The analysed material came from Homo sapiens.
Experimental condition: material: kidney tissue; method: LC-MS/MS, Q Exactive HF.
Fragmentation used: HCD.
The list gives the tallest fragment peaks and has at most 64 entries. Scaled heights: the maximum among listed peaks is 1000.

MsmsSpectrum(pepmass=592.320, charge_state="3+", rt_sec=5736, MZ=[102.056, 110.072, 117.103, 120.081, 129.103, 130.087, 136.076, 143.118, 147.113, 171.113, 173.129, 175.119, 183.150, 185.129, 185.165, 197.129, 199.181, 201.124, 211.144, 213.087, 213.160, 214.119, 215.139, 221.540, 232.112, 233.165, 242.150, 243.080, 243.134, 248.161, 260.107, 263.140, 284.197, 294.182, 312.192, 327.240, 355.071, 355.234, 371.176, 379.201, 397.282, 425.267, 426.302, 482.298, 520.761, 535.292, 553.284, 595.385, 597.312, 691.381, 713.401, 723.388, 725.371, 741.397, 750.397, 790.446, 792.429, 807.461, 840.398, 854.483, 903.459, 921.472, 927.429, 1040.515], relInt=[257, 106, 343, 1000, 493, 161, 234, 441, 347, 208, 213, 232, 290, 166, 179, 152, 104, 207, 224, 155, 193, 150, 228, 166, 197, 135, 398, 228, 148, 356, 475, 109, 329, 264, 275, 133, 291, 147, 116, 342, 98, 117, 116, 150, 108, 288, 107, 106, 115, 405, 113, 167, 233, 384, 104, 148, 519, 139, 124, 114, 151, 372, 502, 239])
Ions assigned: imm E = 102.056, y1-18 = 129.103, y1-17 = 130.087, y1 = 147.113, internal VGG = 214.119, a2 = 232.112, y2 = 248.161, b2 = 260.107, internal LGI = 284.197, internal PLT-18 = 294.182, internal PLT = 312.192, internal C[Carbamidomethyl]PL = 371.176, y3 = 379.201, internal PLTLG = 482.298, y5 = 535.292, b5-18 = 553.284, internal PLTLGI = 595.385, y7 = 691.381, a7 = 713.401, b7-18 = 723.388, b7 = 741.397, y8 = 792.429, b8 = 854.483, y9-18 = 903.459, y9 = 921.472
Call: VC[Carbamidomethyl]PLTLGIETVGGVMTK [confident, 99%]
Modifications: carbamidomethylation on C2 | Chemical formula: C77H135N19O24S2 | Theoretical neutral mass: 1773.9369 Da | Bonds covered: 9 of 16 | Protein match: Endoplasmic reticulum chaperone BiP (HSPA5, P11021) | Organism: Homo sapiens | Observed mass: 1773.938 Da